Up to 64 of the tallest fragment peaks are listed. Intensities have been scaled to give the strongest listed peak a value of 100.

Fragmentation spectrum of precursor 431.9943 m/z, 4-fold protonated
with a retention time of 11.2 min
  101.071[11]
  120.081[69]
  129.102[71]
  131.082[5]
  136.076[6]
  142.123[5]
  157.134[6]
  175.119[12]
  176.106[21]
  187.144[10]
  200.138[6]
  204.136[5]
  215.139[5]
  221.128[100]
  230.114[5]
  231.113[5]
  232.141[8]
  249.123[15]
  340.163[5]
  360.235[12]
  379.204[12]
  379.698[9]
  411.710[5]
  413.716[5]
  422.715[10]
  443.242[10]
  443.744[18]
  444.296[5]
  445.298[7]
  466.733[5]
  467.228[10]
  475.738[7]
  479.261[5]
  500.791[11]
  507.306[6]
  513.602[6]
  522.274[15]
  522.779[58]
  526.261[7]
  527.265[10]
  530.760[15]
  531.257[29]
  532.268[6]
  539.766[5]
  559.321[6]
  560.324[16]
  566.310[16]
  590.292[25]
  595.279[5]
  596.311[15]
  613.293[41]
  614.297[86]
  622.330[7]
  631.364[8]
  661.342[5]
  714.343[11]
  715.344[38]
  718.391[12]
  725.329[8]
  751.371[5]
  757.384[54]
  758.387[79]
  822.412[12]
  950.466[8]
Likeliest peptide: SRICIIRGTMPHKGR (high, 90%)
Chemical formula: C72H129N27O18S2 | Mass error: +1.8 ppm | Cleavages seen: 6 of 14 | Observed mass: 1723.948 Da | Order not fixed by the main ion series: S1-G8, P11-H12
Explained peaks:
  175.119 y1
  232.141 y2
  360.235 y3
  413.716 y7²⁺
  500.791 b9²⁺
  566.310 b10²⁺

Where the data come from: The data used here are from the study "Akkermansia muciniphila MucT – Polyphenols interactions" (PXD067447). The sample was prepared from Akkermansia muciniphila ATCC BAA-835. For digestion, trypsin was used. Mass spectrometer Orbitrap Exploris 480, fragmentation HCD.